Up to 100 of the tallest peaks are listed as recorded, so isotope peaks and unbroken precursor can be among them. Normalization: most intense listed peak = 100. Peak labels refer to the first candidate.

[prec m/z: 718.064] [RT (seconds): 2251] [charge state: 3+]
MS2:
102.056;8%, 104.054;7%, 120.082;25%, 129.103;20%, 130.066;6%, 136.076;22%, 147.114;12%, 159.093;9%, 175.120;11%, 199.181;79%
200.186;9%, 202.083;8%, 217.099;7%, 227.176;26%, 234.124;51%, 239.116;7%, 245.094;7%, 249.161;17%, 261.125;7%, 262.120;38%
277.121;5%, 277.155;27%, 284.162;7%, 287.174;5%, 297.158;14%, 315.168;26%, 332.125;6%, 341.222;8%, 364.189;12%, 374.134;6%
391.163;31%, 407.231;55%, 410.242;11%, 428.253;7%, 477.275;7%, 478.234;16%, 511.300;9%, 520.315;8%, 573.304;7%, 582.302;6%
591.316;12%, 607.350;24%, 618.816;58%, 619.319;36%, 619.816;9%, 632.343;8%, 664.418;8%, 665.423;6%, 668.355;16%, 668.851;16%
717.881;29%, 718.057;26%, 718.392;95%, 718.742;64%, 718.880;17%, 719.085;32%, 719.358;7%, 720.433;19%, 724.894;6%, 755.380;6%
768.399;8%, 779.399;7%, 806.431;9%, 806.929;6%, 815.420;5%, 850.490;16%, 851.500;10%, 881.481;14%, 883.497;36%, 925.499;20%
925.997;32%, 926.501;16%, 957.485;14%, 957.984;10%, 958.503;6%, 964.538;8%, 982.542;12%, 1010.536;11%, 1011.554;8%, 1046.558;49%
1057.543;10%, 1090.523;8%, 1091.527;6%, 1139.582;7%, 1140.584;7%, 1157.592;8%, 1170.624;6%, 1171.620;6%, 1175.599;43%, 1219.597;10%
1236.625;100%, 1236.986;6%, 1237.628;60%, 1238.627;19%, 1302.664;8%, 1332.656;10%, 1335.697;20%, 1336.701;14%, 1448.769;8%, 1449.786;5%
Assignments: 102.056 is imm(E); 129.103 is y1-H2O; 136.076 is imm(Y); 147.114 is y1; 199.181 is a2; 200.186 is a2 iso1; 227.176 is b2; 297.158 is int INS-H2O; 315.168 is int INS; 341.222 is b3; 364.189 is int SLY; 410.242 is b4-H2O; 428.253 is b4; 477.275 is int SLYI; 478.234 is int NSLY; 511.300 is y4; 618.816 is y10 2+; 619.319 is y10 2+ iso1; 619.816 is y10 2+ iso2; 668.355 is y11 2+; 668.851 is y11 2+ iso1; 724.894 is y12 2+; 768.399 is y6; 806.431 is y13 2+; 806.929 is y13 2+ iso1; 881.481 is y7; 1010.536 is y8; 1011.554 is y17-NH3 2+; 1139.582 is y9; 1140.584 is y9 iso1; 1219.597 is y10-NH3; 1236.625 is y10; 1237.628 is y10 iso1; 1238.627 is y10 iso2; 1335.697 is y11; 1336.701 is y11 iso1; 1448.769 is y12
Putative IDs:
  LINSLYIVPEELEQHNLK - almost certain
Modifications: none | Bonds covered: 13 of 17 | Protein: 2-oxoglutarate ferredoxin oxidoreductase subunit alpha (SAMN02745219_02230, A0A1M6I7F4) | Residues: 206-223 | Neutral mass: 2151.170 Da | Order not fixed by the main ion series: E13-Q14, H15-L17

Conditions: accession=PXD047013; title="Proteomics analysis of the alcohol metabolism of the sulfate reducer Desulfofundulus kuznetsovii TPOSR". The sample originates from Desulfofundulus sp. TPOSR. The sample: strain: TPOSR (DSM 110707); genome: GCF_011393055.1; material: cells; treatment: lactate (20 mM) as electron donor; time: mid-exponential phase. The peptides come from proteins digested with trypsin. Acquisition details: instrument Orbitrap Exploris 480, fragmentation HCD.